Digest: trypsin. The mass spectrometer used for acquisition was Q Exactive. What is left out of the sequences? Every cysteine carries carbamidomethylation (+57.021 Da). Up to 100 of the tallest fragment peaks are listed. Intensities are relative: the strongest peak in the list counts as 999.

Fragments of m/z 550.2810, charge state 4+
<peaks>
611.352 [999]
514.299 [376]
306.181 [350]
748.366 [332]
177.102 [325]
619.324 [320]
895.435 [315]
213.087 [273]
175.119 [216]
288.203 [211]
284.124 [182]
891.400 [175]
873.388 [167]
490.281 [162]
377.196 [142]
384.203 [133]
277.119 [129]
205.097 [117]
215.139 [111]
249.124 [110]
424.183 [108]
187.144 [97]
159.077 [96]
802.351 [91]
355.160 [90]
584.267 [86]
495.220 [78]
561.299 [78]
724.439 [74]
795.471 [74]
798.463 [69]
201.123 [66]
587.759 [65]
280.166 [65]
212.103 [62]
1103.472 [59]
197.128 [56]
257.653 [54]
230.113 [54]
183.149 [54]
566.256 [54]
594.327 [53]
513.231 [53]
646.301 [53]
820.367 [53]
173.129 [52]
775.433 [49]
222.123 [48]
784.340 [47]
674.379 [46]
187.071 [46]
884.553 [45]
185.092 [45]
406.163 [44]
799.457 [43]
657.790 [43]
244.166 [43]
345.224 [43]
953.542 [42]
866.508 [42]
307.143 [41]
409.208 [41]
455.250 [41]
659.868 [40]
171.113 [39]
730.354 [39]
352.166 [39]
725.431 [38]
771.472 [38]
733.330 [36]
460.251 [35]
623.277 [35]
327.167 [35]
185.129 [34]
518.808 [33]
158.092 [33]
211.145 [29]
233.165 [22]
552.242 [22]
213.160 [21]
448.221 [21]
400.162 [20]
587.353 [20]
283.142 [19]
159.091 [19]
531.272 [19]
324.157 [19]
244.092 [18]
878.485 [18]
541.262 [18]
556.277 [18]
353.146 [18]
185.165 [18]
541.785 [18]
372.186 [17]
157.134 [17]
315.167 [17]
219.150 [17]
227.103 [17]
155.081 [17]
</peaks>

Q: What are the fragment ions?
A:
175.119  y1 +R
288.203  y2 +L
514.299  y4 +PE
257.653  y4^2
611.352  y5 +P
306.181  y5^2
724.439  y6 +L
795.471  y7 +A
866.508  y8 +A
953.542  y9 +S
384.203  b3 +FVH
531.272  b4 +F
646.301  b5 +D
733.330  b6 +S
820.367  b7 +S
891.400  b8 +A
1103.472  b10 +PD
552.242  b10^2
587.759  b11^2 +A
623.277  b12^2 +A
158.092  y1-NH3
594.327  y5-NH3
802.351  b7-H2O
873.388  b8-H2O
657.790  b13-H2O^2
219.150  a2
157.134  int. AL-CO
159.077  int. SA
183.149  int. LP-CO
185.092  int. PD-CO
185.129  int. AL
187.071  int. DA
211.145  int. LP
212.103  int. AAS-H2O
213.087  int. PD
227.103  int. PE
230.113  int. AAS
284.124  int. APD
324.157  int. PPE
355.160  int. APDA
400.162  int. HFD
513.231  int. PDAASA

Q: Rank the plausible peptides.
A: FVHFDSSAPDAASAALPPELR
Estimated confidence: 90%
Probable co-eluting peptide: GFFEEIAMR, 2+, precursor 550.27. Ions: b2 205.097, b3 352.166, y3 377.196, y4 490.281, y5 619.324, y6 748.366, y7 895.435